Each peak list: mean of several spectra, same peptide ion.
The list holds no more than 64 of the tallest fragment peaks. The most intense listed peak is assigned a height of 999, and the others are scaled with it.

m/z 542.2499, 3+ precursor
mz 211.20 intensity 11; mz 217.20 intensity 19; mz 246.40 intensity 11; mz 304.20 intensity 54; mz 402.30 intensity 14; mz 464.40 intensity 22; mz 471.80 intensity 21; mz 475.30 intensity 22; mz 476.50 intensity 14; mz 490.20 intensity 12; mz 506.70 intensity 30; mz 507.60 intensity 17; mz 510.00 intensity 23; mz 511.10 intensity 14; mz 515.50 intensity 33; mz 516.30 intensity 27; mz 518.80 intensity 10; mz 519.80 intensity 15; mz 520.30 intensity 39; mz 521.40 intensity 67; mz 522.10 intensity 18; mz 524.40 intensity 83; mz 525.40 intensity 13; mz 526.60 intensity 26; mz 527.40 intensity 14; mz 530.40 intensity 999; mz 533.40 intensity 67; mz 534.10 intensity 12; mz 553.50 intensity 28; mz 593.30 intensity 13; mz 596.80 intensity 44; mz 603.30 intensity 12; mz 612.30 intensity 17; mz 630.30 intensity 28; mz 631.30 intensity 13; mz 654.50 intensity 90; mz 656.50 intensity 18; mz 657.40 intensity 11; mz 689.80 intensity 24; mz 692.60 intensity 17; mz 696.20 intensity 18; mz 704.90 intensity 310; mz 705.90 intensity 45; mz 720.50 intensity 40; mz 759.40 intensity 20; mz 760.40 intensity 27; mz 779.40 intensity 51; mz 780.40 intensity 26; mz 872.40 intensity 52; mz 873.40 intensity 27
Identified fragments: 530.40 = y4, 471.80 = y7++ +HQF, 553.50 = y8++ +Y, 596.80 = y9++ +S, 654.50 = y10++ +D, 704.90 = y11++ +T, 520.30 = b5
Best match: DTTDSYHQFQVQR [near certain, 99%]
Source protein: Actin-related protein 4 (alp5, Q9P7X7); Protein positions: 224-236; Residues the ladder does not order: D1-T2, H7-F9, Q10-R13

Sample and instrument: organism=Schizosaccharomyces pombe. Precursors were fragmented using CID. Fragment m/z values are accurate only to about 0.5.